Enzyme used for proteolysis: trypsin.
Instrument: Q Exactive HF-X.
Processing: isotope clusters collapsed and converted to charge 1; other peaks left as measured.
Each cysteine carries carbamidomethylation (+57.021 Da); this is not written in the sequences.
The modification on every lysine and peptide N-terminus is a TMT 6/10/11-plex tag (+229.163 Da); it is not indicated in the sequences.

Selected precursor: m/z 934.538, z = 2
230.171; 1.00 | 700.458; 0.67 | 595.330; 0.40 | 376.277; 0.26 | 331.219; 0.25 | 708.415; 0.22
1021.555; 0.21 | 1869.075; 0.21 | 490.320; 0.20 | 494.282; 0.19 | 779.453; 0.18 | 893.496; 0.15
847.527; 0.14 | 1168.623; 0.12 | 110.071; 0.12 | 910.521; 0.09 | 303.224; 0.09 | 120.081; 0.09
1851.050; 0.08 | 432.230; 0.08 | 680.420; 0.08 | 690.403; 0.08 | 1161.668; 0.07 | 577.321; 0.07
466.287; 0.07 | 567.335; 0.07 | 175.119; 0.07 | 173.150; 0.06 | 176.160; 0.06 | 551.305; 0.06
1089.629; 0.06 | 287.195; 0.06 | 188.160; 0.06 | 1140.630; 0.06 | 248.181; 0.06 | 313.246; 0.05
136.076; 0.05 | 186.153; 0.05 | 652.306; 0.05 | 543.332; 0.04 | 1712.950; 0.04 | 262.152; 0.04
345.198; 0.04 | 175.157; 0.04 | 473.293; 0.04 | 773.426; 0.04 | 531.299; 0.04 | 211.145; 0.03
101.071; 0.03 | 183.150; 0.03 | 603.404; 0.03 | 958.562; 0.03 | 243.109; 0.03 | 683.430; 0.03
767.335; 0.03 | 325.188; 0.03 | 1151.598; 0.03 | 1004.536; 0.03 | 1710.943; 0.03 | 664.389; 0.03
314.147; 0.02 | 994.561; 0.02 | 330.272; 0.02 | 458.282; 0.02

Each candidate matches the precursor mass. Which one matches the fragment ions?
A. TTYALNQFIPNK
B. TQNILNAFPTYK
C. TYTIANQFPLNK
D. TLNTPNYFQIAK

C
Series b and y, matched ions: 11 for A, 2 for B, 14 for C and 2 for D.

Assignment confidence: 99%
What each peak is: 101.071: imm. Q, 120.081: imm. F, 136.076: imm. Y, 183.150: PL-CO internal, 211.145: PL internal, 230.171: whole tag, 243.109: NQ internal, 303.224: a1, 314.147: ANQ internal, 325.188: PLN internal, 331.219: b1, 376.277: y1, 466.287: a2, 473.293: y2-NH3, 490.320: y2, 494.282: b2, 567.335: a3, 577.321: b3-H2O, 595.330: b3, 603.404: y3, 680.420: a4, 683.430: y4-NH3, 690.403: b4-H2O, 700.458: y4, 708.415: b4, 779.453: b5, 847.527: y5, 893.496: b6, 958.562: y6-NH3, 1004.536: b7-NH3, 1021.555: b7, 1089.629: y7, 1140.630: a8, 1151.598: b8-NH3, 1168.623: b8